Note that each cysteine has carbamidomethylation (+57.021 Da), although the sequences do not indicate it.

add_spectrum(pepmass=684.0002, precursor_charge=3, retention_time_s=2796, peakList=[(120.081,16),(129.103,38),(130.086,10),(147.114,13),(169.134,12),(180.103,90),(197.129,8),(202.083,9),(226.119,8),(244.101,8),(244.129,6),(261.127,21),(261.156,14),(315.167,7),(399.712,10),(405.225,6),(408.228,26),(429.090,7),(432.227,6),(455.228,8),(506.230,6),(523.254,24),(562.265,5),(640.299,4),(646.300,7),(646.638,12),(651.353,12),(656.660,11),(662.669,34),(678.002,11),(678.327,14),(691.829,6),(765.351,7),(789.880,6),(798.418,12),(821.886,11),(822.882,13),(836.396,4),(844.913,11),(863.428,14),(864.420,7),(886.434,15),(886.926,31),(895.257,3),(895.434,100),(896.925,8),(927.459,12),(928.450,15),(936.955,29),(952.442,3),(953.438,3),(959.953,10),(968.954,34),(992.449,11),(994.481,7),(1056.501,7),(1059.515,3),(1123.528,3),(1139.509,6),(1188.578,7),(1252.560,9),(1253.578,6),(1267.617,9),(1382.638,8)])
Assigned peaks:
147.11	y(1)+ +K
261.16	y(2)+ +N
408.23	y(3)+ +F
523.25	y(4)+ +D
651.35	y(5)+ +K
798.42	y(6)+ +F
399.71	y(6)++
927.46	y(7)+ +E
1056.50	y(8)+ +E
844.91	y(13)++
968.95	y(15)++ +M[Oxidation]T
646.30	y(15)+++
261.13	b(2)+ +IM[Oxidation]
432.23	b(7)++
994.48	b(8)+ +M
1123.53	b(9)+ +E
562.27	b(9)++
1252.56	b(10)+ +E
821.89	b(13)++ +FKD
952.44	b(15)++ +FN
129.10	y(1)-H2O+
130.09	y(1)-NH3+
244.13	y(2)-NH3+
506.23	y(4)-NH3+
455.23	y(7)-H2O++
836.40	y(13)-NH3++
886.43	y(14)-H2O++
886.93	y(14)-NH3++
936.96	y(15)-CH4SO++
959.95	y(15)-H2O++
197.13	b(2)-CH4SO+
1188.58	b(10)-CH4SO+
662.67	parent-CH4SO+++
678.00	parent-H2O+++
678.33	parent-NH3+++
405.23	int TFR
120.08	immonium F
646.64	y(15)+++ M+1
Peptide call: IM[Oxidation]TFRPTMEEFKDFNK
Chance of being right: 99%
Precursor mass error: +4.3 ppm | Intensity explained: 57% | Source protein: Lysine-specific demethylase 4B (KDM4B, O94953) | Protein's organism: Homo sapiens

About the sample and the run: Sample: Homo sapiens. Enzyme: trypsin. Frag. method: HCD.